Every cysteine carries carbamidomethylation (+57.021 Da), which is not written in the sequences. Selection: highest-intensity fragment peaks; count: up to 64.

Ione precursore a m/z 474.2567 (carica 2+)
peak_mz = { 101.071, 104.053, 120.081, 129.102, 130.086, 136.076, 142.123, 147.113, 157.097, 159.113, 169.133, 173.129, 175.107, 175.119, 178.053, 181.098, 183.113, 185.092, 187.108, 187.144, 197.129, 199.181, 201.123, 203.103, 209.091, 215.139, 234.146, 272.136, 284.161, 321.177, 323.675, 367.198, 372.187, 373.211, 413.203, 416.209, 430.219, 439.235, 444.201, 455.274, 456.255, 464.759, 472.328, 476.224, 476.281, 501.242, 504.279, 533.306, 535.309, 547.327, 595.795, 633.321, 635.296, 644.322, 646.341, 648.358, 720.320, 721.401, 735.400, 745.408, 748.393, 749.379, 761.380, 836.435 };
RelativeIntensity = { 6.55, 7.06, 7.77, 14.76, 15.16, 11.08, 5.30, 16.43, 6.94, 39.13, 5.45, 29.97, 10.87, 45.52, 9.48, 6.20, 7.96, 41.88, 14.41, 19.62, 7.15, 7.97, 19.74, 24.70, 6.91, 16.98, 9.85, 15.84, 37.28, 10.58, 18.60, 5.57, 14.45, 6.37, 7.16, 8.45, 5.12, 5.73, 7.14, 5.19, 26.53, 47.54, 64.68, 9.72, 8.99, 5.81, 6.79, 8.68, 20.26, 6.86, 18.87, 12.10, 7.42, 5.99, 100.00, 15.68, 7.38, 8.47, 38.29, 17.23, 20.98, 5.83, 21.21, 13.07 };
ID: TTVPSVESK (very strong)
Elemental formula: C40H70N10O16
Mass error: +1.8 ppm
Matched intensity: 30%
Bond coverage: 4 of 8
Protein match: THO complex subunit 2 (Thoc2, A0A0G2K8V3)
Neutral mass: 946.499 Da
What each peak is:
  147.113 y1
  234.146 y2
  646.341 y6
  323.675 y6²⁺
  745.408 y7
  373.211 y7²⁺
  203.103 b2
  129.102 y1-H2O
  130.086 y1-NH3
  185.092 b2-H2O
  284.161 b3-H2O
  175.107 a2
  413.203 int. PSVE

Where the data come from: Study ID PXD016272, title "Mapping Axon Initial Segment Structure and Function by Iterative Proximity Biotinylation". Sampled organism(s): Rattus norvegicus. The sample: strain: Sprague-Dawley; material: primary hippocampal neurons; extract: streptavidin pull-down of biotinylated proteins. Digestion was done with trypsin. Peptides were fragmented with HCD.